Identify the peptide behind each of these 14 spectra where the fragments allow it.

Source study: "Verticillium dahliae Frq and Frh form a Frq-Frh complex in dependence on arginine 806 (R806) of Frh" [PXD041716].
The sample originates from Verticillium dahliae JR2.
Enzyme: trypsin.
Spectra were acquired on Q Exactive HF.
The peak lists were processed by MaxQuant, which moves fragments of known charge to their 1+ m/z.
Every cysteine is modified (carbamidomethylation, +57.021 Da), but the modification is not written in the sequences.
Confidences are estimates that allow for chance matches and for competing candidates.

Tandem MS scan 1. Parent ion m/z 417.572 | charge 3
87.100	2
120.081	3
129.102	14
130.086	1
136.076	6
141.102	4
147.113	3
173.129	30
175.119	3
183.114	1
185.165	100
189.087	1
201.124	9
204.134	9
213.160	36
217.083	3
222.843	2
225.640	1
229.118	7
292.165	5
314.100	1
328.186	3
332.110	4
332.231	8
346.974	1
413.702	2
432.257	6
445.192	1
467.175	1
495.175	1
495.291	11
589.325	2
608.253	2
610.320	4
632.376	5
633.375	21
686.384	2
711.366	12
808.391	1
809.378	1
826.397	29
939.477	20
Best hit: VVLIDNEHRR
Confidence: low
Assigned peaks:
m/z 826.40: y6
m/z 939.48: y7
m/z 711.37: y5
m/z 175.12: y1
m/z 413.70: y6^2
m/z 808.39: y6-H2O

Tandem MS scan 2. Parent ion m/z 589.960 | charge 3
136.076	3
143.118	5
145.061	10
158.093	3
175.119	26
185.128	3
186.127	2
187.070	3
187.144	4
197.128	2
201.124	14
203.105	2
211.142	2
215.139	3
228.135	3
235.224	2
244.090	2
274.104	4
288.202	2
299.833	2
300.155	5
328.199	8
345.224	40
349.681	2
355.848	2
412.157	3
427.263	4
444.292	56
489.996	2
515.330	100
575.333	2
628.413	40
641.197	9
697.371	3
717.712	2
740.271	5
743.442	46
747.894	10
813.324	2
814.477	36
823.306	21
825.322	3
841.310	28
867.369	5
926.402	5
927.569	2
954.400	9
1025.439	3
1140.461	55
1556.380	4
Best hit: none found

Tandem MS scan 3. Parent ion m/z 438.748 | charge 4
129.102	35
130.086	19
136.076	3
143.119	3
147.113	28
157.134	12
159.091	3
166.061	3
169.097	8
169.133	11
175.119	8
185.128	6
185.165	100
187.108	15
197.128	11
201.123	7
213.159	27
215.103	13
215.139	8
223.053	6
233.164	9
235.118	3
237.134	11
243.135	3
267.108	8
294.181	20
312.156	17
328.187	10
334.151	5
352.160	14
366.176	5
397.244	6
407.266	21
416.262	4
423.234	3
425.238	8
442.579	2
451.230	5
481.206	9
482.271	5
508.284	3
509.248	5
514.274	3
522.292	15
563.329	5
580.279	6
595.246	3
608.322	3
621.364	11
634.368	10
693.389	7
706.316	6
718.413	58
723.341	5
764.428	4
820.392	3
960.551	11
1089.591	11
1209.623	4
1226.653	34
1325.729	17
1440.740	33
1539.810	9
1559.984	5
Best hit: no reliable match

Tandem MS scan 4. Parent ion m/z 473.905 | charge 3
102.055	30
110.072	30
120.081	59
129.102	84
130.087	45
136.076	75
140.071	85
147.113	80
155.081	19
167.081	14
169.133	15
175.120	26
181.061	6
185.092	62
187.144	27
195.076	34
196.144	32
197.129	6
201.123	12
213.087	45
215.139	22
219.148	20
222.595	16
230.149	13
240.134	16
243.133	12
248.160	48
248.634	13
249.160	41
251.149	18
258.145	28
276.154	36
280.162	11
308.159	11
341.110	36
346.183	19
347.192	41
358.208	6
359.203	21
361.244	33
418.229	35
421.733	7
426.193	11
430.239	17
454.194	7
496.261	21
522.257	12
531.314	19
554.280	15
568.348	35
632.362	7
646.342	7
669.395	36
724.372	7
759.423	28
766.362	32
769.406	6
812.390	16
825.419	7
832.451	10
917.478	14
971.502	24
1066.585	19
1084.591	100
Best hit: unknown

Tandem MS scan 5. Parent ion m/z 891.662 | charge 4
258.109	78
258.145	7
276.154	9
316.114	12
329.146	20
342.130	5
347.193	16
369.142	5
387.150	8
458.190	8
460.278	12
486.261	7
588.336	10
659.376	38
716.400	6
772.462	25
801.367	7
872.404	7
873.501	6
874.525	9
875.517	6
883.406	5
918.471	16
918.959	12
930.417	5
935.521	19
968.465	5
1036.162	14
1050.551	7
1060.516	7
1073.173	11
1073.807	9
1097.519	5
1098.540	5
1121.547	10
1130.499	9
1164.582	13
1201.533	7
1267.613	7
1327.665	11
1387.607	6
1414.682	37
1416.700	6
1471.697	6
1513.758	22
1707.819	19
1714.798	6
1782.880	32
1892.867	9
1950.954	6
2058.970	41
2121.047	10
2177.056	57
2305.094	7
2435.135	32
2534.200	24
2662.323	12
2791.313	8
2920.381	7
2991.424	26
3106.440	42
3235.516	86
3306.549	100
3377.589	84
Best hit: EPDSASAPNHETLSARSDQGVALAEPSGPNNTESK
Confidence: low
Assigned peaks:
m/z 1414.68: y14
m/z 2534.20: b25
m/z 1513.76: y15
m/z 1164.58: y23^2
m/z 2791.31: y27-H2O
m/z 1267.61: b25^2
m/z 342.13: b3

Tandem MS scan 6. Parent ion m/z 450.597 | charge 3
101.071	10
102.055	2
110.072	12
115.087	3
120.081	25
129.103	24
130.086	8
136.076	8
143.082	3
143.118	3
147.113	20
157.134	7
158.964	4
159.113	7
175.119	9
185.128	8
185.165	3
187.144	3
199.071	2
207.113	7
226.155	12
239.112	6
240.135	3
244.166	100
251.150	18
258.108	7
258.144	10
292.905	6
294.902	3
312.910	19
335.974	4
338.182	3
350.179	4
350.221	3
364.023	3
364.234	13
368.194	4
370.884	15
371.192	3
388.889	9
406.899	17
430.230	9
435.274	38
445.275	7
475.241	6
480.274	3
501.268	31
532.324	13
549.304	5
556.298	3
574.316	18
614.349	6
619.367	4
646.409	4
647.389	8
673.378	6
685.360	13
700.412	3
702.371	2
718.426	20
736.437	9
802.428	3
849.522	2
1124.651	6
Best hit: VLHTLTALAADPK
Confidence: fairly high
Assigned peaks:
m/z 244.17: y2
m/z 501.27: y5
m/z 129.10: y1-H2O
m/z 718.43: b7-H2O
m/z 147.11: y1
m/z 226.16: y2-H2O
m/z 110.07: imm. H
m/z 430.23: y4
m/z 736.44: b7
m/z 647.39: b6-H2O
m/z 130.09: y1-NH3
m/z 258.11: AAD internal
m/z 614.35: y6
m/z 350.22: b3
m/z 371.19: LAAD internal
m/z 185.17: a2
m/z 849.52: b8

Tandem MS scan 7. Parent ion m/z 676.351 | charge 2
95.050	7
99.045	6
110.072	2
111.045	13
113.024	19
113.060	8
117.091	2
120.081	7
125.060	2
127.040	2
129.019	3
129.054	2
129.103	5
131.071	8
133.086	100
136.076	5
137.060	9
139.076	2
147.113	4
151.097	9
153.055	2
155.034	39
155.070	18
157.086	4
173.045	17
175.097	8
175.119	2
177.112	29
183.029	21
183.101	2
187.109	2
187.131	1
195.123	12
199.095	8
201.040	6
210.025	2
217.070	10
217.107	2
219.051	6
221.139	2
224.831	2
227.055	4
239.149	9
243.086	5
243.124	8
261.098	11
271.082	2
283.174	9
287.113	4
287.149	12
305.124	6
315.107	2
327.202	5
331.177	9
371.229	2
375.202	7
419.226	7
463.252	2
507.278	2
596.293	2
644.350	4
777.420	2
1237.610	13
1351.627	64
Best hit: unassigned

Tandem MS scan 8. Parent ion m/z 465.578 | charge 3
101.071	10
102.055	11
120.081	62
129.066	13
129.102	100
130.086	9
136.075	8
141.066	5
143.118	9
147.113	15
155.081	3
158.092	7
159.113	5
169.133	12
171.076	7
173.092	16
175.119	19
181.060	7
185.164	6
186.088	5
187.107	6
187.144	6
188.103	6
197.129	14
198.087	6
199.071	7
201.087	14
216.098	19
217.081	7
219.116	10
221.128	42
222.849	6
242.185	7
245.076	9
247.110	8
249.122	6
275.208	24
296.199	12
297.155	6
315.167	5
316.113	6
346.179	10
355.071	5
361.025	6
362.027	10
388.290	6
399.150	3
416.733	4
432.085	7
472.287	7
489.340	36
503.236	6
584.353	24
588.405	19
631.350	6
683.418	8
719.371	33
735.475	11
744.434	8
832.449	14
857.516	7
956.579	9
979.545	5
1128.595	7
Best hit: TFQSVIGEETKR
Confidence: low
Assigned peaks:
m/z 120.08: imm. F
m/z 221.13: a2
m/z 719.37: y6
m/z 175.12: y1
m/z 832.45: y7
m/z 102.06: imm. E
m/z 101.07: imm. Q
m/z 158.09: y1-NH3
m/z 1128.60: y10-H2O
m/z 249.12: b2
m/z 297.16: QSV-H2O internal
m/z 316.11: GEE internal
m/z 315.17: QSV internal
m/z 416.73: y7^2

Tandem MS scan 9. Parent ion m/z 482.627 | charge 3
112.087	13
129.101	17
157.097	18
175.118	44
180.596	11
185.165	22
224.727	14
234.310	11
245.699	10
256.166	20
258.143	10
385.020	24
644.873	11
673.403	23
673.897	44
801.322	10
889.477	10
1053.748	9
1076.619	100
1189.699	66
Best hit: VGVIGLSLFDLRR picked at isotope +1
Confidence: medium
Assigned peaks:
m/z 1076.62: y9
m/z 1189.70: y10
m/z 175.12: y1
m/z 673.40: y12^2
m/z 256.17: b3
m/z 157.10: b2
m/z 129.10: a2
m/z 112.09: imm. R-NH3
m/z 258.14: GLS internal
m/z 889.48: y7-NH3

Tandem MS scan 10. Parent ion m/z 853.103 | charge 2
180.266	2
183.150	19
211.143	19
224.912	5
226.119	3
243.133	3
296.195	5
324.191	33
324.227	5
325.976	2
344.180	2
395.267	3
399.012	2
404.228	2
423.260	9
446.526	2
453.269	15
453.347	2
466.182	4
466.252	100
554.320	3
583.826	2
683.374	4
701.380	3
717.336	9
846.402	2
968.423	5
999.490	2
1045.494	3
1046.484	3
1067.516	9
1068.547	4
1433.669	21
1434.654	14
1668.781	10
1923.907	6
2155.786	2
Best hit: no confident match

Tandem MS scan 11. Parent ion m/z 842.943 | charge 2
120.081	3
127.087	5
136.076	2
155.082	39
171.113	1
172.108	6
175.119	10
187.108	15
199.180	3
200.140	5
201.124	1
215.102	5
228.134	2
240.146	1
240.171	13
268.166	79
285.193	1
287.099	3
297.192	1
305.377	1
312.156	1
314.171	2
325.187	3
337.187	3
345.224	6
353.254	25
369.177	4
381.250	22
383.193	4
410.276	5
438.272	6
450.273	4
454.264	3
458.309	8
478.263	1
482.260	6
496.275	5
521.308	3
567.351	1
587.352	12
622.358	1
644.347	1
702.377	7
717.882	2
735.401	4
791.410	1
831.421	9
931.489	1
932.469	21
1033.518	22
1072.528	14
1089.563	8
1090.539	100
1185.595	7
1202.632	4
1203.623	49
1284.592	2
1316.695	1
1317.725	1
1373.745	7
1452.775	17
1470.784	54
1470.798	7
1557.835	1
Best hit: DVPGLLGTTENELGIR picked at isotope +1
Confidence: fairly high
Assigned peaks:
m/z 1452.78: y14-NH3
m/z 187.11: a2
m/z 1072.53: y10-NH3
m/z 587.35: y5
m/z 175.12: y1
m/z 1089.56: y10
m/z 458.31: y4
m/z 1185.60: y11-NH3
m/z 482.26: b5
m/z 345.22: y3
m/z 215.10: b2
m/z 735.40: y14^2
m/z 369.18: b4
m/z 1202.63: y11
m/z 454.26: a5
m/z 931.49: y8
m/z 312.16: b3

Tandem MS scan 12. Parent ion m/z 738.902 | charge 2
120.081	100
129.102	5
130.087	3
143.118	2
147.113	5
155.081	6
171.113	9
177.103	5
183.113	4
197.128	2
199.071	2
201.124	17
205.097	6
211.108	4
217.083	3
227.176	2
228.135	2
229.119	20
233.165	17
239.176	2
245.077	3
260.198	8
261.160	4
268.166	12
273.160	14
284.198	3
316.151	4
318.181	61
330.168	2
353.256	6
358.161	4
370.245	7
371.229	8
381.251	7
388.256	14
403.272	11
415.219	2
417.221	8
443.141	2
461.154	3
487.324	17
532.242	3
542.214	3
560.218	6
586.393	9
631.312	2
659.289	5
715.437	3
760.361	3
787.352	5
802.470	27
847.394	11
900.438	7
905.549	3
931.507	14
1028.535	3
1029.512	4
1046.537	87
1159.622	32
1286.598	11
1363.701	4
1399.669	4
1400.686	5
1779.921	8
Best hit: no confident match

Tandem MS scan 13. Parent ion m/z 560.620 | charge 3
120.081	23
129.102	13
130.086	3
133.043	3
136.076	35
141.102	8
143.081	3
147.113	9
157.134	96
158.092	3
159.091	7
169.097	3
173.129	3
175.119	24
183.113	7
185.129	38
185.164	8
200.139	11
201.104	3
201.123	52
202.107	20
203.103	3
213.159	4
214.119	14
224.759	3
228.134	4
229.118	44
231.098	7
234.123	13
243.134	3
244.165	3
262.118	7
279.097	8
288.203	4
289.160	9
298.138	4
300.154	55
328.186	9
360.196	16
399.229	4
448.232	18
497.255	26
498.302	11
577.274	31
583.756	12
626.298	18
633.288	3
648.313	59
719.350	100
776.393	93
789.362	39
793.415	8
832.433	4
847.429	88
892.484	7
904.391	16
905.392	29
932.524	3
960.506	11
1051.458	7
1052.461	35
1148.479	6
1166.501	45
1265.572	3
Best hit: unassigned

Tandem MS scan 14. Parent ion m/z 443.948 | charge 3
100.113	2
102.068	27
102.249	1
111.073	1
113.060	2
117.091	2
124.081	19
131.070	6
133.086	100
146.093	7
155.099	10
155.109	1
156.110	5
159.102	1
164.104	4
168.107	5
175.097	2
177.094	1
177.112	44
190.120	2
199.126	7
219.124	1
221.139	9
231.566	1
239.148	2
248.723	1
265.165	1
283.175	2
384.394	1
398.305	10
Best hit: no confident match